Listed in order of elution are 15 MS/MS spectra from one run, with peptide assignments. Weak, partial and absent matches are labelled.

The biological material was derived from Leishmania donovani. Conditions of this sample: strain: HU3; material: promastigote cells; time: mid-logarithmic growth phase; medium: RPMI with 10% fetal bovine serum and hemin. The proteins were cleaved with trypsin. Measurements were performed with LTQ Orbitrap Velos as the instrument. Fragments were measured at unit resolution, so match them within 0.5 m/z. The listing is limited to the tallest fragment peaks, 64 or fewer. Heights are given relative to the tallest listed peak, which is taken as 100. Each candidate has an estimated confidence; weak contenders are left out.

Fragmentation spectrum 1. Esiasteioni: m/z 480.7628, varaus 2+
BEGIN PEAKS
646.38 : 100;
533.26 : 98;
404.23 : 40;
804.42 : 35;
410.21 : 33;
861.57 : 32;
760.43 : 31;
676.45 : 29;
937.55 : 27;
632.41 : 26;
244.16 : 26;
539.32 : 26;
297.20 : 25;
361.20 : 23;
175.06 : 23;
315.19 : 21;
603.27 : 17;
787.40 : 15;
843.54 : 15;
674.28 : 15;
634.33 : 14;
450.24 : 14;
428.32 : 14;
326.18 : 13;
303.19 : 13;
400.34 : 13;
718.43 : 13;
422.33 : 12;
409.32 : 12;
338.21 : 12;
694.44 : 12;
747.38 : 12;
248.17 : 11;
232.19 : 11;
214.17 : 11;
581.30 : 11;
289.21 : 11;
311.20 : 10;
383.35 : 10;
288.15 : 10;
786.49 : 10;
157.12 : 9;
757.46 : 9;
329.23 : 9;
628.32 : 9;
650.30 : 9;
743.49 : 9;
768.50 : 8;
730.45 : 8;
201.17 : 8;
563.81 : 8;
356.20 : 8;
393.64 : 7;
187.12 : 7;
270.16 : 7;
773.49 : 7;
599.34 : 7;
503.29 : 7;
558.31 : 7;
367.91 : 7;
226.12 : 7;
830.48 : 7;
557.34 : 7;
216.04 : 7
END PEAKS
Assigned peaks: none made
Peptide: unknown

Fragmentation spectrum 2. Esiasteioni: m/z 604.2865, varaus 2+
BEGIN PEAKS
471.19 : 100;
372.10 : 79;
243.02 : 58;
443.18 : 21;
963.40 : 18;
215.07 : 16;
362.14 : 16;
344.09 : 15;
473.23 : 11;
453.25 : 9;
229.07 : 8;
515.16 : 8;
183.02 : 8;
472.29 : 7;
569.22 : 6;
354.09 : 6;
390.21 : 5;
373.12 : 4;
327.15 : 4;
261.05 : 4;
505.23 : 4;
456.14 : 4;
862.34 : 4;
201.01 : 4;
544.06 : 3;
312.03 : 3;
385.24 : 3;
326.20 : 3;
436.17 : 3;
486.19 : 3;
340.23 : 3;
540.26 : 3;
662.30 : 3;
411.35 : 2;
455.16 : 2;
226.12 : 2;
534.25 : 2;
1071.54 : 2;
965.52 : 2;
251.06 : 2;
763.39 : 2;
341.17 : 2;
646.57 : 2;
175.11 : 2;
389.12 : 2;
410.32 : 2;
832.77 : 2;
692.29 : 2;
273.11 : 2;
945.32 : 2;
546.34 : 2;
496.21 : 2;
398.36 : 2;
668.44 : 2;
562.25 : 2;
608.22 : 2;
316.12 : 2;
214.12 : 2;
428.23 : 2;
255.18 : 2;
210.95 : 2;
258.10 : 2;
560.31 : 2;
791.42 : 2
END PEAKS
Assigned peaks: none made
Peptide: unassigned

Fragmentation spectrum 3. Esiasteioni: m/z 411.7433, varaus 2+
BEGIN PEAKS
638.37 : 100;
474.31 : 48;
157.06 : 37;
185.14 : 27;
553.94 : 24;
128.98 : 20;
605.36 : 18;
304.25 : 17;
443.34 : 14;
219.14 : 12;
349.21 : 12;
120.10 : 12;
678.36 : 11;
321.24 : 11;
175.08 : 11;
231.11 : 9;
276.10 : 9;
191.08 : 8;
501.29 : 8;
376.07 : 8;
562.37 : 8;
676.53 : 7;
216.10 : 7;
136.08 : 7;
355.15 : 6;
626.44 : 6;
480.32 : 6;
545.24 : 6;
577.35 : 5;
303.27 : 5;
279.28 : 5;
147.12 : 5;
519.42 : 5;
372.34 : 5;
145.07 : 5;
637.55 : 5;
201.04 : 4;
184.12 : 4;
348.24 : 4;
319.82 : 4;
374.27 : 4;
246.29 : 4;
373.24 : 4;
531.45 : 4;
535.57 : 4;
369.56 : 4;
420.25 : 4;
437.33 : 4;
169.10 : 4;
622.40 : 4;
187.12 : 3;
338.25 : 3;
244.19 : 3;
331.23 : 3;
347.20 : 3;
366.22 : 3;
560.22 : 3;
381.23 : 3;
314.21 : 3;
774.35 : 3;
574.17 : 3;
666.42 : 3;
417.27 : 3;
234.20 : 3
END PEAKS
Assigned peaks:
* 147.12 = y1
* 246.29 = y2
* 347.20 = y3
* 638.37 = y5
* 185.14 = b2
* 348.24 = b3
* 577.35 = b5
* 128.98 = y1-H2O
* 560.22 = b5-NH3
* 157.06 = a2
* 136.08 = immonium Y
Peptide: ALYQTVK
How sure: 70%
Competing matches: ALEKYAK (prob. 10%)
The evidence is split between these peptides.

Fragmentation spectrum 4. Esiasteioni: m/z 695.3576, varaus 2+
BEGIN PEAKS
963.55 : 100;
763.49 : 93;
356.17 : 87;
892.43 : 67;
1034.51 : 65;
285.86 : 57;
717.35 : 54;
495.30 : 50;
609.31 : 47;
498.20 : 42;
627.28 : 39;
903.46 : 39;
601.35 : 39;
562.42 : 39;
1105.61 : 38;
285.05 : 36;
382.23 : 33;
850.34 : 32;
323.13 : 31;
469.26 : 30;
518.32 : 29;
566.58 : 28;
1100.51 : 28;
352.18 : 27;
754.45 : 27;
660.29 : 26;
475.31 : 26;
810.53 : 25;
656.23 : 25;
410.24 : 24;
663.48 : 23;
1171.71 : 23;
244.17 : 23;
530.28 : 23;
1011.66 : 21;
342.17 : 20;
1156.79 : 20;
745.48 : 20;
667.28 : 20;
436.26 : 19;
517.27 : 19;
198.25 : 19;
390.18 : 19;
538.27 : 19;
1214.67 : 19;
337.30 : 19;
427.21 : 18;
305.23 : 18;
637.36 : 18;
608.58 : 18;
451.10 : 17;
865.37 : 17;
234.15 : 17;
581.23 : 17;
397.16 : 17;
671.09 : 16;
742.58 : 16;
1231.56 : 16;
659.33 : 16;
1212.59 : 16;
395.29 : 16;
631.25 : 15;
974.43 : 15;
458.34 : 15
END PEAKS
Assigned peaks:
* 763.49 = y6
* 382.23 = y6 2+
* 892.43 = y7
* 963.55 = y8
* 1100.51 = y9
* 1171.71 = y10
* 427.21 = b4
* 498.20 = b5
* 627.28 = b6
* 974.43 = b9
* 745.48 = y6-H2O
Peptide: MSAHAEFAERLK
How sure: 85%
Competing matches: none found
PTMs: none
Elemental formula: C60H96N18O18S
Calculated monoisotopic mass: 1388.6871 Da
Mass error: +9.8 ppm

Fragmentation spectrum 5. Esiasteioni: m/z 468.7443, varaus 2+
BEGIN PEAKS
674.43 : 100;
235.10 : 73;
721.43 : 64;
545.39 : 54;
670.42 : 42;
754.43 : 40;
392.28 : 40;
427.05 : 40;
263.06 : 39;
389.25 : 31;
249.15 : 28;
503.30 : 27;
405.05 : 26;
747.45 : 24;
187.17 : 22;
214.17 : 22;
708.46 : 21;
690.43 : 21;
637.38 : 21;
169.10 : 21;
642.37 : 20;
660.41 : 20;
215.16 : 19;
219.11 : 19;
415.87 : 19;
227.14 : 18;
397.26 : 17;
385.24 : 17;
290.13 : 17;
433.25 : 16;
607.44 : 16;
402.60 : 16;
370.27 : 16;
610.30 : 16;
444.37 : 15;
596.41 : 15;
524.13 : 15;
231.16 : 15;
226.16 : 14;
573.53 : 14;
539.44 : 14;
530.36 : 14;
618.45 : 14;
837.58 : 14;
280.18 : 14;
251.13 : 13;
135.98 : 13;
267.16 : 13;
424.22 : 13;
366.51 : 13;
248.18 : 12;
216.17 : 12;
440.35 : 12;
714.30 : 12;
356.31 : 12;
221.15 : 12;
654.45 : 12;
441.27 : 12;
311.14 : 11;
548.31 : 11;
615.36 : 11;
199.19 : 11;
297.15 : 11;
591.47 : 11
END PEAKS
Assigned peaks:
* 290.13 = y2
* 389.25 = y3
* 545.39 = y5
* 674.43 = y6
* 263.06 = b2
* 392.28 = b3
* 548.31 = b5
* 530.36 = b5-H2O
* 235.10 = a2
Peptide: YVEGVVDR
How sure: 35%
Competing matches: none found

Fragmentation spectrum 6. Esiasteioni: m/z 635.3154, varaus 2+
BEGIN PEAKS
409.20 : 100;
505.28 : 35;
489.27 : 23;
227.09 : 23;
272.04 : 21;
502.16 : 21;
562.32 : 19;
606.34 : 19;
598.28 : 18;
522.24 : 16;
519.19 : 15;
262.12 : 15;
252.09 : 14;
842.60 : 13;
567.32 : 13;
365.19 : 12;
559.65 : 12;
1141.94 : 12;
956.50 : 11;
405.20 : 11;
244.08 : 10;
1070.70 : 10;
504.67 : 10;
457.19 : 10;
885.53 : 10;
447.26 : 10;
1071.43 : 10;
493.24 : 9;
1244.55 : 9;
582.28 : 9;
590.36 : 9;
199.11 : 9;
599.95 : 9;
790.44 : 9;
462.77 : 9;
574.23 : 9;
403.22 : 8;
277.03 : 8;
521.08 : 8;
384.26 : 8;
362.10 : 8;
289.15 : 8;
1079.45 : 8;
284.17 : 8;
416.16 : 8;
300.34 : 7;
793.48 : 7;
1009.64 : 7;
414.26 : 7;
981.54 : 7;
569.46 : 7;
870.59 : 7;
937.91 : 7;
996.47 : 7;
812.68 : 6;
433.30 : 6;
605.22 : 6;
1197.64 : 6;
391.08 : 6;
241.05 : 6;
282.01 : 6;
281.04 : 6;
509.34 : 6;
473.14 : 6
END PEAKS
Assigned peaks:
* 505.28 = y5
* 981.54 = y9
* 289.15 = b2
* 519.19 = b4
* 300.34 = y3-NH3
* 272.04 = b2-NH3
* 502.16 = b4-NH3
* 996.47 = a9
* 562.32 = b10 2+ or y10-H2O 2+
Peptide: KC(cam)DDFVSTAVK
How sure: 75%
Competing matches: none found

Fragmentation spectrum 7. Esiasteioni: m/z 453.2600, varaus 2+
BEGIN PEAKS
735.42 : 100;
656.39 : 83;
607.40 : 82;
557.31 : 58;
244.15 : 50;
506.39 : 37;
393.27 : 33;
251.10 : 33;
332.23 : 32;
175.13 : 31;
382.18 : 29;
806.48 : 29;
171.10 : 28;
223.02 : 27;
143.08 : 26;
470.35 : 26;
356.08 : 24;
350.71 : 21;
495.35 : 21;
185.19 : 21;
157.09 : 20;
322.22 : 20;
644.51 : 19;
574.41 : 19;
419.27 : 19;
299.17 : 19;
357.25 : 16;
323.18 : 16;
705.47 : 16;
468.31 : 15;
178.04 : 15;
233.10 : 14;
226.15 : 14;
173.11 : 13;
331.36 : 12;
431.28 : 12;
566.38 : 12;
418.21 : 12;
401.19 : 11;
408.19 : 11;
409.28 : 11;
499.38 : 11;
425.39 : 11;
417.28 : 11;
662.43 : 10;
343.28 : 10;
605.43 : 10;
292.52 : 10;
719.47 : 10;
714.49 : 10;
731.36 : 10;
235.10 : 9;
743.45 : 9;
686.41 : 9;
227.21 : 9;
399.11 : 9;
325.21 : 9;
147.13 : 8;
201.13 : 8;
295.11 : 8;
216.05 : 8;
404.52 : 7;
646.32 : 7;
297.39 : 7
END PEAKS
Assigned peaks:
* 147.13 = y1
* 244.15 = y2
* 357.25 = y3
* 607.40 = y5
* 735.42 = y6
* 806.48 = y7
* 171.10 = b2
* 299.17 = b3
* 662.43 = b6
* 226.15 = y2-H2O
* 295.11 = y5-H2O 2+
* 143.08 = a2
Peptide: VAQYSLPK
How sure: 98%
Competing matches: none found
PTMs: none
Elemental formula: C42H68N10O12
Calculated monoisotopic mass: 904.5018 Da
Mass error: +4.0 ppm

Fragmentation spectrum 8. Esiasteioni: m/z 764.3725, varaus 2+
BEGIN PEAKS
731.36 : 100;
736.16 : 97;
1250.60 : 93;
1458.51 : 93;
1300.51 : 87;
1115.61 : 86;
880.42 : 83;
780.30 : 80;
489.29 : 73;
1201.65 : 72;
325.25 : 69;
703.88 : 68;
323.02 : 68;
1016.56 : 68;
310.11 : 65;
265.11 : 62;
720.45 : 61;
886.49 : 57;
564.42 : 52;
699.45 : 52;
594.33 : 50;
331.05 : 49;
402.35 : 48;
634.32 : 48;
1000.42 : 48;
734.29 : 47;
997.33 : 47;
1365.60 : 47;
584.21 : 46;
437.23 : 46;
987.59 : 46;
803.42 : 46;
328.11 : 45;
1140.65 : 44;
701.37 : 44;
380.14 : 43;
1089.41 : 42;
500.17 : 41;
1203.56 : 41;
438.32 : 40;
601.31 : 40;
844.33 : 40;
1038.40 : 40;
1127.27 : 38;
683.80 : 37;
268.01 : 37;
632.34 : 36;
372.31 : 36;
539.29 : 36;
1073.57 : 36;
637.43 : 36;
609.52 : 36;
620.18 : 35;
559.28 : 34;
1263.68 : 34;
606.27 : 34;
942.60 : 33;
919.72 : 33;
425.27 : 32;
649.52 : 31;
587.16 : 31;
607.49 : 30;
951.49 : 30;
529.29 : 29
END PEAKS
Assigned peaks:
* 331.05 = y3
* 402.35 = y4
* 489.29 = y5
* 620.18 = y6
* 328.11 = b3
* 780.30 = b7
* 310.11 = b3-H2O
Peptide: MPVGEEHQMSAALK
How sure: 50%
Competing matches: none found

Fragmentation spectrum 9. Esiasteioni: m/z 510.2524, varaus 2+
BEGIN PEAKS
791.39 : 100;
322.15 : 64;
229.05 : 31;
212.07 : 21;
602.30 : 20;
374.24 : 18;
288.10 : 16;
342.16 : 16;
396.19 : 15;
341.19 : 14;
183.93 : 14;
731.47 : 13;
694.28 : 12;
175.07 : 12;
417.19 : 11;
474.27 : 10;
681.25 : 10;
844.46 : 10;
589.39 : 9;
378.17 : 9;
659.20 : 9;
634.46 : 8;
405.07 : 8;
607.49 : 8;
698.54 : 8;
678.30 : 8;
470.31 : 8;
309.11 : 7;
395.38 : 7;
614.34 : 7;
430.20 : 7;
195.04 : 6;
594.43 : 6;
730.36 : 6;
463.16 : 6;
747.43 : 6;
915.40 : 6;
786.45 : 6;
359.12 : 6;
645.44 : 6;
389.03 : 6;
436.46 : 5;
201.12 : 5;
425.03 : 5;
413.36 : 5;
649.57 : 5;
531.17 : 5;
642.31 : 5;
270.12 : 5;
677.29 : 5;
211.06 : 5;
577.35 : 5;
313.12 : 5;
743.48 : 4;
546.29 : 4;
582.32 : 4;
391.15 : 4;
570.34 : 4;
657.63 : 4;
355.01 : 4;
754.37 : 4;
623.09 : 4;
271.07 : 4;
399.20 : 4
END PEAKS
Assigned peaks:
* 175.07 = y1
* 322.15 = y2
* 694.28 = y6
* 791.39 = y7
* 229.05 = b2
* 677.29 = y6-NH3
* 211.06 = b2-H2O
* 212.07 = b2-NH3
* 309.11 = b3-NH3
* 681.25 = b7-NH3
* 201.12 = a2
* 396.19 = y7 2+ or b4-NH3
Peptide: NNPSIGDFR
How sure: 80%
Competing matches: none found

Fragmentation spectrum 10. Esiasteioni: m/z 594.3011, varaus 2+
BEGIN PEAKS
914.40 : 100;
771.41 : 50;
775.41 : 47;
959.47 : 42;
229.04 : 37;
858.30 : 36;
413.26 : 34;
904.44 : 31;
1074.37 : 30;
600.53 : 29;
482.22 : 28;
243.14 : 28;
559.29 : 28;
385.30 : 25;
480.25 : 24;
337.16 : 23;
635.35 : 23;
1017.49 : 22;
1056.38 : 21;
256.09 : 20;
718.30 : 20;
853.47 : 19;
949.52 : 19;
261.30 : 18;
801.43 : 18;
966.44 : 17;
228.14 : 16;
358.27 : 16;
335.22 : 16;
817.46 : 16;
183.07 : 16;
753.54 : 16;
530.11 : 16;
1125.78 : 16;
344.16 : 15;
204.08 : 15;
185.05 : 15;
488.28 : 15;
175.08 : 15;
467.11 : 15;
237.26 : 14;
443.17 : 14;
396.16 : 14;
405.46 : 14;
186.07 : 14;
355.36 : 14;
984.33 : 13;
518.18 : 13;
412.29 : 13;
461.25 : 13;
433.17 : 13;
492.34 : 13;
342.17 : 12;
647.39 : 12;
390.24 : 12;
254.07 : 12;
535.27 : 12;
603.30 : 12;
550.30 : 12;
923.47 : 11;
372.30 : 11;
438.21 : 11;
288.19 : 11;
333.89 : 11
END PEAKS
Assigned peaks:
* 175.08 = y1
* 518.18 = y4
* 647.39 = y5
* 718.30 = y6
* 775.41 = y7
* 904.44 = y8
* 1017.49 = y9
* 413.26 = b4
* 385.30 = a4
Peptide: VAIEGAEIDDR
How sure: 90%
Competing matches: none found
PTMs: none
Elemental formula: C49H82N14O20
Calculated monoisotopic mass: 1186.5830 Da
Mass error: +3.9 ppm

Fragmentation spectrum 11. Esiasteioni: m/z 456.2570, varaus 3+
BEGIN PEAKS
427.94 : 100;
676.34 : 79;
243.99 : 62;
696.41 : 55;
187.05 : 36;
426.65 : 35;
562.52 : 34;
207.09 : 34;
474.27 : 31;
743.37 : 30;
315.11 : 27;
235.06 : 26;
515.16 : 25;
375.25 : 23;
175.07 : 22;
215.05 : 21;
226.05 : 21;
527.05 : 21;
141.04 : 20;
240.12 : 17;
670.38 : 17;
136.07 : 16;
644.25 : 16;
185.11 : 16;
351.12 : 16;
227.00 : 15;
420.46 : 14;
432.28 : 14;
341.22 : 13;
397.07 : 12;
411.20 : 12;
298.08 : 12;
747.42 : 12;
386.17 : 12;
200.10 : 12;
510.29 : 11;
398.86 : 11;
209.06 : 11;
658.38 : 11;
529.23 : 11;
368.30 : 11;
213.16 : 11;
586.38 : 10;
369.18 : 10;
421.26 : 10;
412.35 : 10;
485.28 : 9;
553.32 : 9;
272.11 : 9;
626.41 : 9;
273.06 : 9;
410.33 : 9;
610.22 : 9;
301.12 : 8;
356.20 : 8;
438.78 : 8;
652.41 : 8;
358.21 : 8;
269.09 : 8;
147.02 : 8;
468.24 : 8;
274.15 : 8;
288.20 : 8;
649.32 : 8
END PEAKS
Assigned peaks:
* 175.07 = y1
* 375.25 = y3
* 670.38 = y6
* 527.05 = y10 2+
* 562.52 = y11 2+
* 626.41 = y12 2+
* 243.99 = b2
* 315.11 = b3
* 386.17 = b4
* 485.28 = b5
* 226.05 = b2-H2O
* 298.08 = b3-NH3
* 553.32 = b11 2+ or y11-H2O 2+
Peptide: DQAAVVIGHTLSR
How sure: 98%
Competing matches: none found
PTMs: none
Elemental formula: C58H99N19O19
Calculated monoisotopic mass: 1365.7365 Da
Mass error: +9.3 ppm
Protein: Leucine Rich Repeat/Leucine Rich repeat, putative (CGC20_13080, A0A3Q8II72)
Position in protein: 109-121

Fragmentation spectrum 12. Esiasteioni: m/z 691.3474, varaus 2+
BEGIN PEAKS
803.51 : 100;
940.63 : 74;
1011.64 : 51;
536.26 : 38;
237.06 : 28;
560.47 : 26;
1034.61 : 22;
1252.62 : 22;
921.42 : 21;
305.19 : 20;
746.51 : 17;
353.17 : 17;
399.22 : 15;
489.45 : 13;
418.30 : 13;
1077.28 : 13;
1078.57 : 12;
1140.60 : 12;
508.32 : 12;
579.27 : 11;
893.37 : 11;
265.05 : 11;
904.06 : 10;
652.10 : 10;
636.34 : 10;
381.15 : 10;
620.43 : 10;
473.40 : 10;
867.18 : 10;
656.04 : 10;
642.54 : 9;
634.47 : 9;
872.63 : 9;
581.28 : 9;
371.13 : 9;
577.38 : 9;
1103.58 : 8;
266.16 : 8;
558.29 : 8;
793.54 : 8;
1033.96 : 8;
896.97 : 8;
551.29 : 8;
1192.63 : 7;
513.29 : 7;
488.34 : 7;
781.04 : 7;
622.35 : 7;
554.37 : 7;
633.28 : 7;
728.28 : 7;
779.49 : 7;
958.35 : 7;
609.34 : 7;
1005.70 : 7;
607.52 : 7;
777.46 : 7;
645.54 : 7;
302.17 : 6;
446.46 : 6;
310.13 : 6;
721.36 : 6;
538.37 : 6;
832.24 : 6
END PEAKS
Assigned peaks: none made
Peptide: unknown

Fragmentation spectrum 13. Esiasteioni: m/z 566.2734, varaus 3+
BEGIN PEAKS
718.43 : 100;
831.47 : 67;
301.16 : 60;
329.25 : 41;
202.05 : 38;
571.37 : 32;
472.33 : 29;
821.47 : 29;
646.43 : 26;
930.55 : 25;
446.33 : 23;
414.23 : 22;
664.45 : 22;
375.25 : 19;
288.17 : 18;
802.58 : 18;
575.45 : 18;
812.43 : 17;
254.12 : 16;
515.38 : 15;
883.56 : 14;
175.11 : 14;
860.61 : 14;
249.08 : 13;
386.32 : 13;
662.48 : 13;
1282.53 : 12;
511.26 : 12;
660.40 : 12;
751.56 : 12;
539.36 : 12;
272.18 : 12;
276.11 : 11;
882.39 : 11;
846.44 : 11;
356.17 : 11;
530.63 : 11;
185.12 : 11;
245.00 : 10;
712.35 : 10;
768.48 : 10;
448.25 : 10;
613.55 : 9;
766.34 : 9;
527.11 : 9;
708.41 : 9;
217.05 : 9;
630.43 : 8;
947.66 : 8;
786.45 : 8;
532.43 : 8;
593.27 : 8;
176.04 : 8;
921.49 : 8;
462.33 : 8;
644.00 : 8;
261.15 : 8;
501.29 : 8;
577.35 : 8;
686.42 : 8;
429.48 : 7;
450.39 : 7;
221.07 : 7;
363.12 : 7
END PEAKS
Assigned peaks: none made
Peptide: unassigned

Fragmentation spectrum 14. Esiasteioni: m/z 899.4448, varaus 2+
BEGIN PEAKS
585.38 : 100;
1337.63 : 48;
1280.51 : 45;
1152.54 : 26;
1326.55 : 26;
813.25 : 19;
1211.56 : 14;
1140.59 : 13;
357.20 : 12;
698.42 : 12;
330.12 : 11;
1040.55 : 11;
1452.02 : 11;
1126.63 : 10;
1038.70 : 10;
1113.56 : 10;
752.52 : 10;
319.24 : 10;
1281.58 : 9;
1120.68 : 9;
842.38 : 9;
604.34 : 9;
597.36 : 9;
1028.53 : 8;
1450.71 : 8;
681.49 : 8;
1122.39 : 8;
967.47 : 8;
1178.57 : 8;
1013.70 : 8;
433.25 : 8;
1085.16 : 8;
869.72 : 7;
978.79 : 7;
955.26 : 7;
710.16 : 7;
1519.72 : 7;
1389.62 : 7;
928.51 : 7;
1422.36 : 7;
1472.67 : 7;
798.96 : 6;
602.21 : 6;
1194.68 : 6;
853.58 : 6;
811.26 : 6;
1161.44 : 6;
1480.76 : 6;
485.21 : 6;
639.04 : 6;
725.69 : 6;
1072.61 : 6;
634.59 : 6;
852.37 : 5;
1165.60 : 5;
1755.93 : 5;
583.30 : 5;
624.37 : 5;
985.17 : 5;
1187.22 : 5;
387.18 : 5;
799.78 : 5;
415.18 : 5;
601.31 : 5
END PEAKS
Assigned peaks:
* 319.24 = y3
* 852.37 = y8
* 967.47 = y9
* 1280.51 = y12
* 1337.63 = y13
* 1450.71 = y14
* 415.18 = y4-NH3
* 485.21 = y5-H2O
* 1165.60 = y11-H2O
* 330.12 = b3-H2O
* 597.36 = b6-H2O
* 813.25 = b8-H2O
* 928.51 = b9-H2O
* 433.25 = a4
* 1281.58 = y12 13C
Peptide: VTFLGPSEDAMFALGDK
How sure: 90%
Competing matches: none found
PTMs: none
Elemental formula: C81H124N18O26S
Calculated monoisotopic mass: 1796.8655 Da
Mass error: +5.3 ppm

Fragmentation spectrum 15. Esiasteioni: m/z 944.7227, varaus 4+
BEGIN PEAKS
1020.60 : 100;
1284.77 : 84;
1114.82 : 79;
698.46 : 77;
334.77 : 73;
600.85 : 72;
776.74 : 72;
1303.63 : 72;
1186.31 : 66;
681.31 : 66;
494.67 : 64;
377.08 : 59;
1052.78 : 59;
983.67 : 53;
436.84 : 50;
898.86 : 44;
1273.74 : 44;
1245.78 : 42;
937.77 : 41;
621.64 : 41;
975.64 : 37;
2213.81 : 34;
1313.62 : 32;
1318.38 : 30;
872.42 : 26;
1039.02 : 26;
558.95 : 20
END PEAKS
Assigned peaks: none made
Peptide: unassigned